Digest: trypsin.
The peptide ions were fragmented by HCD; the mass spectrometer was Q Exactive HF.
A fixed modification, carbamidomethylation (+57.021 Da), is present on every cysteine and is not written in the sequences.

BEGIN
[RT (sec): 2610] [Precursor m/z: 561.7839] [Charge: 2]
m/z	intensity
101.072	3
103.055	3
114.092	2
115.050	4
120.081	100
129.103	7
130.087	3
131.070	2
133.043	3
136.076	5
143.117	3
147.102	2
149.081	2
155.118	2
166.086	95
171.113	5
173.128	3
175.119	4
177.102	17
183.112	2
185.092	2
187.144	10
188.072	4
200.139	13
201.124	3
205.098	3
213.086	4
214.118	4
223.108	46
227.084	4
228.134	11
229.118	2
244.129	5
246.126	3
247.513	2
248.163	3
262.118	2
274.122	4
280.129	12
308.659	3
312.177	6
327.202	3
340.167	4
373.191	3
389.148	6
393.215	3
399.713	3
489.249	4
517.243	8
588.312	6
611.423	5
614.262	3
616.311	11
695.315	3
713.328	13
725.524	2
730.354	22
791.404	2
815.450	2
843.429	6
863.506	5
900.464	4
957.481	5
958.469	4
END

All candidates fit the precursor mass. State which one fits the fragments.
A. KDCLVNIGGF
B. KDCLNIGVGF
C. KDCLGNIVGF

Answer: A

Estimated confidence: very high
Assignments:
ion	m/z
int. GG	115.050
F immonium	120.081
C(cam) immonium	133.043
int. IG-CO	143.117
y1	166.086
int. IG	171.113
int. NI-CO	200.139
y2-H2O	205.098
int. VN	214.118
y2	223.108
int. NI	228.134
b2	244.129
int. CL-CO	246.126
y3-H2O	262.118
int. CL	274.122
y3	280.129
b5++	308.659
int. LVN	327.202
int. CLV	373.191
int. DCL	389.148
y4	393.215
a4	489.249
b4	517.243
a5	588.312
b5	616.311
b6-NH3	713.328
b6	730.354
b8	900.464
b9	957.481